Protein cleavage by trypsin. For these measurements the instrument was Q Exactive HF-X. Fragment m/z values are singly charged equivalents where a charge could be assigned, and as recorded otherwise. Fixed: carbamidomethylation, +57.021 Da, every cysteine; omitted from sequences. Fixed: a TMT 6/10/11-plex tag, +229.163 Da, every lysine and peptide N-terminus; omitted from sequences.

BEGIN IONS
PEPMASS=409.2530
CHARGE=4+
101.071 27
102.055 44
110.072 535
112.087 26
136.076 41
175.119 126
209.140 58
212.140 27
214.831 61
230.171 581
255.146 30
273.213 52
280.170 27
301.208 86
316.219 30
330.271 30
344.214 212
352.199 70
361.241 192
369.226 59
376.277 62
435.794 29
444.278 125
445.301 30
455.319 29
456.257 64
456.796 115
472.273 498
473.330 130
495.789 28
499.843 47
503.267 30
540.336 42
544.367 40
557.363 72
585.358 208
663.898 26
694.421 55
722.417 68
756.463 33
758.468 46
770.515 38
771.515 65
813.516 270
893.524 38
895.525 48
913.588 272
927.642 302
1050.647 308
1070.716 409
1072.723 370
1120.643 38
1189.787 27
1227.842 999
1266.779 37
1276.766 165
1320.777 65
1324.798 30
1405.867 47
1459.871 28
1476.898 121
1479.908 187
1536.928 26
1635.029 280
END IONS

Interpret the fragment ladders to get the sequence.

Precursor (4+) at m/z 409.2530: neutral mass 1632.983 Da.

Reading the y ions from the C-terminus, with water plus a proton (19.018) as the start:
y1 175.119: +156.101 = R
y3 369.226: +194.107 = maybe P + P
y4 456.257: +87.031 = S
y5 813.516: +357.259 = K(+229.16)
Subtracting the last y ion from MH+: 820.47 = an open gap

From a start of one proton (1.007), the b ions read from the N-terminal end:
b1 344.214: +343.207 = N with the terminal +229.16
b2 472.273: +128.059 = Q
b3 585.358: +113.085 = L/I
b4 722.417: +137.059 = H
b ion 1459.871: +737.454 = an open gap
Delta mass, final b ion to full peptide (MH+ minus water): 156.11 = R

Given the precursor mass, the b ion at 722.417 and the y ion at 813.516 break bonds that are 99.06 apart: V

So far the sequence reads NQLHVKS(194.107 Da)R, with masses in place of the unread parts. Mass does not tell L from I, so L stands for either.

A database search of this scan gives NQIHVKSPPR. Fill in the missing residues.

The gap of 194.107 is PP, calculated 194.106.
The peptide's calculated mass is 1632.983 Da.

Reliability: very strong
Interpreted peaks:
m/z 101.071: immonium Q
m/z 110.072: immonium H
m/z 112.087: immonium R-NH3
m/z 175.119: y1+
m/z 230.171: whole tag
m/z 255.146: y2-NH3+
m/z 316.219: a1+
m/z 344.214: b1+
m/z 352.199: y3-NH3+
m/z 369.226: y3+
m/z 444.278: a2+
m/z 456.257: y4+
m/z 456.796: y6++
m/z 472.273: b2+
m/z 544.367: int(VKS)
m/z 557.363: a3+
m/z 585.358: b3+
m/z 694.421: a4+
m/z 722.417: b4+
m/z 813.516: y5+
m/z 1459.871: b9+